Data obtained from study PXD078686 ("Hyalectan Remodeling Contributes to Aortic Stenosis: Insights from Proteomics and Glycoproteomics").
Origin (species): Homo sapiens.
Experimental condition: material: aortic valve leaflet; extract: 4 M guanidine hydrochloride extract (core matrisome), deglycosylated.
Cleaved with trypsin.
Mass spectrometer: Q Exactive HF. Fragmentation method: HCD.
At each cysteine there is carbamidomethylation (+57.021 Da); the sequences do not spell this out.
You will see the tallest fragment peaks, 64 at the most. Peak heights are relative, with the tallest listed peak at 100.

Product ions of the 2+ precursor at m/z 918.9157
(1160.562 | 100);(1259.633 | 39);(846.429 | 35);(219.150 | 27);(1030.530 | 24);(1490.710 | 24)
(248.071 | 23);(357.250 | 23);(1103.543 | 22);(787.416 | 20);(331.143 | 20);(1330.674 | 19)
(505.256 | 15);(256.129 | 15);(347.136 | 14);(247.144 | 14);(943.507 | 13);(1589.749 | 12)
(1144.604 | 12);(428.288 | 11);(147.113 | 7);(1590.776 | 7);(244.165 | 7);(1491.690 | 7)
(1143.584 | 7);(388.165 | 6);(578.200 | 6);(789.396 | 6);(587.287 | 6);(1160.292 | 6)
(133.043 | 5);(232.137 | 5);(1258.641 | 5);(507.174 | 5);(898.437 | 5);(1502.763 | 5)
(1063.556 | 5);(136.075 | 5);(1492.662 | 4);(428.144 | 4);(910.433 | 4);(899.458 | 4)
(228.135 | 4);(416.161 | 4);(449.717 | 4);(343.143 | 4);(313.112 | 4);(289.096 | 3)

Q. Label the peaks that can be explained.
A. 133.04 (C(cam) immonium), 228.14 (int AVG), 232.14 (y2+), 248.07 (b2+), 331.14 (int VCA), 347.14 (b3+), 388.17 (int CAVG), 505.26 (y4+), 507.17 (b4+), 578.20 (b5+), 789.40 (y7+), 846.43 (y8+), 1103.54 (y10+), 1160.56 (y11+), 1259.63 (y12+), 1330.67 (y13+), 1490.71 (y14+), 1589.75 (y15+)

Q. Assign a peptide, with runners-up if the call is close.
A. SCVCAVGWAGNGILCGR (almost certain, 99%)

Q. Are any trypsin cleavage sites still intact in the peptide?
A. It has none.

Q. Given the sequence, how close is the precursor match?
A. A theoretical m/z of 918.9187 puts the error at -3.3 ppm.

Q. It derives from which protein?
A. Cartilage oligomeric matrix protein (COMP, P49747), residues 252 to 268.